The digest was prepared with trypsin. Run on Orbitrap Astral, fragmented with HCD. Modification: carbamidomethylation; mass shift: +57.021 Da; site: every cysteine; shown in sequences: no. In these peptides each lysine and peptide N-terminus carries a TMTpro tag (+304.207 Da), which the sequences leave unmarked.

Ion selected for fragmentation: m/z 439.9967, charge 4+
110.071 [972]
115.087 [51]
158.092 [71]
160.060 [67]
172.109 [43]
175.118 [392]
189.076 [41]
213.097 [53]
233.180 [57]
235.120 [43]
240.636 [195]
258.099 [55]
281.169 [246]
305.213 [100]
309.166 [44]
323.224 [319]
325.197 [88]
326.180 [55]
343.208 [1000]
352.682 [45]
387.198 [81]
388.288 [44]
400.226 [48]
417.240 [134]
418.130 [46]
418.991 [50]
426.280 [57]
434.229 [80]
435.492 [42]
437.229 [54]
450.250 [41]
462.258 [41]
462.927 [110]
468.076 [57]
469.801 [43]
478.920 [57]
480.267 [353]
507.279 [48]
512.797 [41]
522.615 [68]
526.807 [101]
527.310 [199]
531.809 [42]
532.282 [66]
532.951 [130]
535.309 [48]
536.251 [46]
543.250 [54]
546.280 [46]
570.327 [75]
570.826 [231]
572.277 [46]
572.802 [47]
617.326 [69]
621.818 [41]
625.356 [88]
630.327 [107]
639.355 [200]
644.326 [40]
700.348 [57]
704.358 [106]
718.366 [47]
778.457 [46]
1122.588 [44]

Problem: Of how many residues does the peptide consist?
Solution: Peptide length = 11 residues.

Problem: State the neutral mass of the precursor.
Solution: Evaluating 4 × (m/z − 1.00728) gives 1755.958 Da.

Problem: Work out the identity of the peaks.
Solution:
- 175.118: y1 +R
- 343.208: y3 +PA
- 172.109: y3(2+)
- 480.267: y4 +H
- 240.636: y4(2+)
- 617.326: y5 +H
- 309.166: y5(2+)
- 704.358: y6 +S
- 352.682: y6(2+)
- 469.801: b4(2+)
- 527.310: b5(2+) +D
- 570.826: b6(2+) +S
- 639.355: b7(2+) +H
- 158.092: y1-17
- 325.197: y3-18
- 326.180: y3-17
- 462.258: y4-18
- 435.492: parent-18(4+)
- 235.120: internal HP
- 110.071: Imm-H
- 305.213: tag ion

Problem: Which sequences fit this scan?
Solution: GSGKDSHHPAR, confident, 99%

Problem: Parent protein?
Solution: Myelin basic protein (MBP, P02686), residues 189 to 199.

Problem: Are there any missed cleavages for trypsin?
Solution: Missed after K4; count 1.